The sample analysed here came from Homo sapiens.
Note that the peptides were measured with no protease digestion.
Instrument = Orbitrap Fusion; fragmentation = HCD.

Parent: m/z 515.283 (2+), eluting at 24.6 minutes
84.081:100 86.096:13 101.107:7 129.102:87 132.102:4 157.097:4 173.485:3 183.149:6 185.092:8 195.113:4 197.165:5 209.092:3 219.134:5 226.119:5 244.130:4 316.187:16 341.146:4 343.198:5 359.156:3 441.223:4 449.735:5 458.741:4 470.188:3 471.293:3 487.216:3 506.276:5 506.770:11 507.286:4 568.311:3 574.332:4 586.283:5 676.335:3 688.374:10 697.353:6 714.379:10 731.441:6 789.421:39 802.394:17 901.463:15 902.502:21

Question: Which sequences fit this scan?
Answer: KVDKDQPSI
ID confidence: secure, 99%

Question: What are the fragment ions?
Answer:
| m/z | ion |
|---|---|
| 84.081 | imm(K-NH3) |
| 86.096 | imm(L/I) |
| 101.107 | a1 |
| 132.102 | y1 |
| 219.134 | y2 |
| 316.187 | y3 |
| 341.146 | internal DQP |
| 343.198 | b3 |
| 359.156 | internal DKD |
| 441.223 | b8-NH3^2 |
| 449.735 | b8^2 |
| 471.293 | b4 |
| 487.216 | internal DKDQ |
| 506.276 | parent-H2O^2 |
| 506.770 | parent-NH3^2 |
| 568.311 | b5-H2O |
| 697.353 | b6-NH3 |
| 714.379 | b6 |
| 802.394 | y7 |
| 901.463 | y8 |

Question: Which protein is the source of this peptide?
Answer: F-box only protein 34 (FBXO34, Q9NWN3), residues 462 to 470.

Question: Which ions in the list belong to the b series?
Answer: b3, b4, b6 and b8.